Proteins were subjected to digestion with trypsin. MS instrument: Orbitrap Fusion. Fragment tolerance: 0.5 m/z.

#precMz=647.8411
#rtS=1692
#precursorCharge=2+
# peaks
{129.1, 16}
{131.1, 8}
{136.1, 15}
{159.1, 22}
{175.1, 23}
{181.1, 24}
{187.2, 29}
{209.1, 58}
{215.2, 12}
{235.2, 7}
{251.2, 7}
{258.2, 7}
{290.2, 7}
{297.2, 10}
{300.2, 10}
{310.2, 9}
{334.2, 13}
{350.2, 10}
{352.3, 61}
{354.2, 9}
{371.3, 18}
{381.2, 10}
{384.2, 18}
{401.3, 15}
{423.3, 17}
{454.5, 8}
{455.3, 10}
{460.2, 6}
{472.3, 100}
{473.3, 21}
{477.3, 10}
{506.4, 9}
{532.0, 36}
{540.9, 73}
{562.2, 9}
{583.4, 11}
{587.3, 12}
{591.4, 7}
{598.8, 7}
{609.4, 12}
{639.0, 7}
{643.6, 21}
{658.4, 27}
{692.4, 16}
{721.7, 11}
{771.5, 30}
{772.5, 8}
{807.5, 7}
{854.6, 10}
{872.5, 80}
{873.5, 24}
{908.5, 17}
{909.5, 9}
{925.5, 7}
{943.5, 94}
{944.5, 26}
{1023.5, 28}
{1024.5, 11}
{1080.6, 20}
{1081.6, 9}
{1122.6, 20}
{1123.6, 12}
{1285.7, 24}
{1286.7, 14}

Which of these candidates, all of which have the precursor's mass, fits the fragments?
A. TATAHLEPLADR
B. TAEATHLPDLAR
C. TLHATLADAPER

Choice C, TLHATLADAPER.

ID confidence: high, 99%
Fragment assignments: 175.1 -> y1, 401.3 -> y3, 472.3 -> y4, 587.3 -> y5, 658.4 -> y6, 771.5 -> y7, 872.5 -> y8, 943.5 -> y9, 1080.6 -> y10, 540.9 -> y10²⁺, 215.2 -> b2, 352.3 -> b3, 423.3 -> b4, 384.2 -> y3-NH3, 455.3 -> y4-NH3, 925.5 -> y9-H2O, 532.0 -> y10-H2O²⁺, 334.2 -> b3-H2O, 506.4 -> b5-H2O, 187.2 -> a2, 609.4 -> a6, 639.0 -> precursor-H2O²⁺, 473.3 -> y4 iso1, 772.5 -> y7 iso1, 873.5 -> y8 iso1, 944.5 -> y9 iso1, 1081.6 -> y10 iso1